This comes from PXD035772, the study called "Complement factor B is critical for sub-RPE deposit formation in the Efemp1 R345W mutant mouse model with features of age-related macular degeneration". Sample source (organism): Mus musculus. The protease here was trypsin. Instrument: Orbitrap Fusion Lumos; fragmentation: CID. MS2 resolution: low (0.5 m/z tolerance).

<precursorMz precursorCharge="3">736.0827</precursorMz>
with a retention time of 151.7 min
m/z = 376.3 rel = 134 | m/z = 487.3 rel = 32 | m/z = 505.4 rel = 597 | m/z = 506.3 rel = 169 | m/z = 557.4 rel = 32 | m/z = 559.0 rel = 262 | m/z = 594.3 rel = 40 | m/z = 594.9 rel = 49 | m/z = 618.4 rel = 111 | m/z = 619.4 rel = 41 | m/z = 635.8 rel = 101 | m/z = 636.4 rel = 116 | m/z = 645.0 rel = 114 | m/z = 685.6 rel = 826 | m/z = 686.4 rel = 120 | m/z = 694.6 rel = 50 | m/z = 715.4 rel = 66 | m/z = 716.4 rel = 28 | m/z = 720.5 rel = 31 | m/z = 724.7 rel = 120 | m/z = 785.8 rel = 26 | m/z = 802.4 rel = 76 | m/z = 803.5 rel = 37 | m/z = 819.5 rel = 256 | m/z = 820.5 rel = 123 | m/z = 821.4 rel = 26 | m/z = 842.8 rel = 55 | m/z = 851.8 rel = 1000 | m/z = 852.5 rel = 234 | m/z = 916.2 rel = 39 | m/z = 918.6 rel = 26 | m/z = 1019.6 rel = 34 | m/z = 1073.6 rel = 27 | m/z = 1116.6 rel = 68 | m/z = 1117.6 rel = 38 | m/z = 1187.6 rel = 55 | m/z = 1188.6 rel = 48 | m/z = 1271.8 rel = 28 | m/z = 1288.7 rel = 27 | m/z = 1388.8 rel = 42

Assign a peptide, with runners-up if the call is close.
#1 [+229.1629]-TLLGSSDNVATVSNIEK[+229.1629] (99%)

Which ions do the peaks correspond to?
y1 = 376.3, y2-H2O = 487.3, y2 = 505.4, y2 iso1 = 506.3, b3 = 557.4, b9++ = 559.0, b10++ = 594.3, y3 = 618.4, y3 iso1 = 619.4, b11-H2O++ = 635.8, b11++ = 645.0, b12-H2O++ = 685.6, b12++ = 694.6, y4-NH3 = 715.4, y4-NH3 iso1 = 716.4, y5-NH3 = 802.4, y5-NH3 iso1 = 803.5, y5 = 819.5, y5 iso1 = 820.5, b15++ = 851.8, b16++ = 916.2, y6 = 918.6, y7 = 1019.6, y8-NH3 = 1073.6, b9 = 1116.6, b9 iso1 = 1117.6, b10 = 1187.6, b10 iso1 = 1188.6, b11 = 1288.7

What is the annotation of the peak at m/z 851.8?
Peak m/z 851.8 -> b15++: the first 15 residues (TLLGSSDNVATVSNI), charge 2+.

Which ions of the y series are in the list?
y1, y2, y3, y5, y6 and y7.